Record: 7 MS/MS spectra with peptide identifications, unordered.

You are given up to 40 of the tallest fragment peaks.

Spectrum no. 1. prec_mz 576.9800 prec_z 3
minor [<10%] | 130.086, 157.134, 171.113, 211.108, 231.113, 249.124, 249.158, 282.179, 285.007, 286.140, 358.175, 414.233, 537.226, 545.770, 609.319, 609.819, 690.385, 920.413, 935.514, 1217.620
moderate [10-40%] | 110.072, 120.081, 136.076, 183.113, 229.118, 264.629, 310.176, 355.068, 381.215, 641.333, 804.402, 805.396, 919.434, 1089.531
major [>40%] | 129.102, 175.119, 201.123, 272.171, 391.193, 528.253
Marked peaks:
528.253 y4+
175.119 y1+
391.193 y3+
1089.531 y9+
804.402 y6+
919.434 y7+
136.076 immonium Y
110.072 immonium H
641.333 y5+
264.629 y4++
414.233 int(KGLD)
609.819 y10++ isotope
286.140 int(GLD)
609.319 y10++
1217.620 y10+
Match: REILKGLDYLHSER
Certainty: 0.90
Other contenders: n/a
From protein: Serine/threonine-protein kinase 25 (STK25, O00506)

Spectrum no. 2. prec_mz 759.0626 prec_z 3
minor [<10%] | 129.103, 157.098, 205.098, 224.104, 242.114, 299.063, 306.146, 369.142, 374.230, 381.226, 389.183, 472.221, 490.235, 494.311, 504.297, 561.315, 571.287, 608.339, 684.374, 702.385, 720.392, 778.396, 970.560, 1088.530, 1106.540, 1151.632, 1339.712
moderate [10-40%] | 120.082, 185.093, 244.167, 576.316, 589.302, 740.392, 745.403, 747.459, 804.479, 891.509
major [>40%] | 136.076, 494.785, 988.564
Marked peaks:
988.564 y10+
136.076 immonium Y
494.785 y10++
244.167 y2+
120.082 immonium F
891.509 y9+
747.459 y7+
804.479 y8+
576.316 y11++
589.302 b6-H2O+
185.093 int(PS)
381.226 y3+
1151.632 y11+
205.098 b2+
702.385 b7-H2O+
970.560 y10-H2O+
224.104 int(PSG-H2O)
1106.540 b11-H2O+
720.392 b7+
1339.712 y13+
374.230 y7++
504.297 int(PGVLH)
490.235 b5-H2O+
389.183 b4-H2O+
242.114 int(PSG)
494.311 y4+
157.098 int(GV)
129.103 y1-H2O+
778.396 y15++
306.146 b3+
Match: FGTTTVISESTYPSGPGVLHPK
Certainty: 0.99
Other contenders: n/a
From protein: Desmoglein-1 (DSG1, Q02413)

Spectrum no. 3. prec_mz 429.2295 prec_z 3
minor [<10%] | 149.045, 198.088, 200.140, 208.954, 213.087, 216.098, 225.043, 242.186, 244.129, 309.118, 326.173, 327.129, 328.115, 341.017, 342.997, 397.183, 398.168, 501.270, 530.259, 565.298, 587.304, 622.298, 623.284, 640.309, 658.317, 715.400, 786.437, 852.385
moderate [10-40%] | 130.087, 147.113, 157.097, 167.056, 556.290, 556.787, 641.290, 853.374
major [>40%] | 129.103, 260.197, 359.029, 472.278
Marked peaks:
129.103 a2+
260.197 y2+
472.278 y4+
556.787 y10-NH3++
147.113 y1+
157.097 b2+
130.087 y1-NH3+
556.290 y10-H2O++
213.087 int(DP)
565.298 y10++
786.437 y7+
501.270 y9++
242.186 y2-H2O+
216.098 int(QS)
715.400 y6+
198.088 int(QS-H2O)
587.304 y5+
200.140 int(AK)
328.115 int(DPD)
244.129 int(KD)
326.173 int(PDL)
Match: GVQSQAKDPDLK
Certainty: 0.99
Other contenders: n/a
From protein: Putative methyltransferase NSUN7 (NSUN7, Q8NE18)

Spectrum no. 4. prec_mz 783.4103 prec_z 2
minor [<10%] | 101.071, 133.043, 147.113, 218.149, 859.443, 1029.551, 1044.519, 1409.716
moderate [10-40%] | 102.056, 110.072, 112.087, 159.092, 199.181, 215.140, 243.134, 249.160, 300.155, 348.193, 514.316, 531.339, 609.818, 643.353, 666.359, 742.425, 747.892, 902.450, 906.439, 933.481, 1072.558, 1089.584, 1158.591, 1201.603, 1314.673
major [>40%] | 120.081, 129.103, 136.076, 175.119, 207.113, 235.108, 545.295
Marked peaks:
136.076 immonium Y
207.113 a2+
235.108 b2+
175.119 y1+
545.295 y9++
1072.558 y9-NH3+
902.450 y7-NH3+
666.359 y11++
1201.603 y10-NH3+
300.155 int(LEG)
742.425 y6-NH3+
643.353 y5-NH3+
348.193 b3+
906.439 b8+
243.134 int(LE)
1089.584 y9+
112.087 immonium R-NH3
215.140 int(LE-CO)
531.339 y4+
609.818 y10++
102.056 immonium E
1314.673 y11-NH3+
747.892 y12++
133.043 immonium C(cam)
Match: AYLEGLC[+57.0215]VESLRR
Certainty: 0.99
Other contenders: n/a

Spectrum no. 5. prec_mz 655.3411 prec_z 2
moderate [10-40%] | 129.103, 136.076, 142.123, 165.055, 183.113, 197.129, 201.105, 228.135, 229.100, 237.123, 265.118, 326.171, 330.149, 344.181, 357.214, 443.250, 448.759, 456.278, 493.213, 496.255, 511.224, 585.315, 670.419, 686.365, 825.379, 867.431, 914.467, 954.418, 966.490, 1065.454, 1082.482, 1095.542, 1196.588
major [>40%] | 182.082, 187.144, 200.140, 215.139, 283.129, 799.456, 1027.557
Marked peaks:
283.129 y2+
182.082 y1+
187.144 a2+
799.456 b7+
215.139 b2+
1027.557 b9+
136.076 immonium Y
326.171 b3-H2O+
1095.542 y9+
511.224 y4+
197.129 b2-H2O+
670.419 b6+
493.213 y4-H2O+
265.118 y2-H2O+
1196.588 y10+
443.250 b4+
867.431 y7+
330.149 int(PMT)
966.490 y8+
344.181 b3+
201.105 int(PM-CO)
448.759 b8++
229.100 int(PM)
357.214 int(EVK)
Match: ITEVKVEPMTY
Certainty: 0.99
Other contenders: n/a
From protein: Kinetochore-associated protein DSN1 homolog (DSN1, Q9H410)

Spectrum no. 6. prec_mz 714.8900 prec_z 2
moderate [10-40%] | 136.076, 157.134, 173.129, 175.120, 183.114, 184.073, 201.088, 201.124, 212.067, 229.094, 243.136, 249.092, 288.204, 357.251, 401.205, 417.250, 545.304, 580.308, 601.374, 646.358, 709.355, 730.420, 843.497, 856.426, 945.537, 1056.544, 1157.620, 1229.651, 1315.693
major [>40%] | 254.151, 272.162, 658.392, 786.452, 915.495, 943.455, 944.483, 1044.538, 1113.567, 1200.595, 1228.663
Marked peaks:
1044.538 y8+
915.495 y7+
254.151 b3-H2O+
786.452 y6+
1228.663 y10+
272.162 b3+
658.392 y5+
1157.620 y9+
175.120 y1+
201.124 b2+
545.304 y4+
288.204 y2+
183.114 b2-H2O+
173.129 a2+
417.250 y3+
1315.693 y11+
243.136 int(LE)
401.205 int(SALE)
Match: ISALEEQLQQ[+0.9840]IR
Certainty: 0.95
Other contenders: ISALEEQLQ[+0.9840]QIR - 0.05
From protein: Keratin, type I cytoskeletal 10 (KRT10, P13645)

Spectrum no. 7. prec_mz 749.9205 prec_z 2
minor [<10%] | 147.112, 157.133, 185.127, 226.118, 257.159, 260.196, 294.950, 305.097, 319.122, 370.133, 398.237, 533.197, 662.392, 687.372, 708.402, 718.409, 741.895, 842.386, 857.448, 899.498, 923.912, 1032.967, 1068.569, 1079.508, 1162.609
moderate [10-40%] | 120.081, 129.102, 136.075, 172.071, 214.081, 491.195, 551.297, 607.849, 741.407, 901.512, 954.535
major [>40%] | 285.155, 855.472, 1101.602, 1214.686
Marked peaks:
285.155 b3+
1101.602 y9+
855.472 y7+
1214.686 y10+
172.071 b2+
741.407 precursor-NH3++
954.535 y8+
120.081 immonium F
607.849 y10++
129.102 y1-H2O+
147.112 y1+
398.237 b4+
718.409 y6+
257.159 a3+
Match: NGIIFVHDLTNKK
Certainty: 0.99
Other contenders: n/a
From protein: Rab-like protein 3 (RABL3, Q5HYI8)

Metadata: The sample is from Homo sapiens. Which fragmentation method? HCD.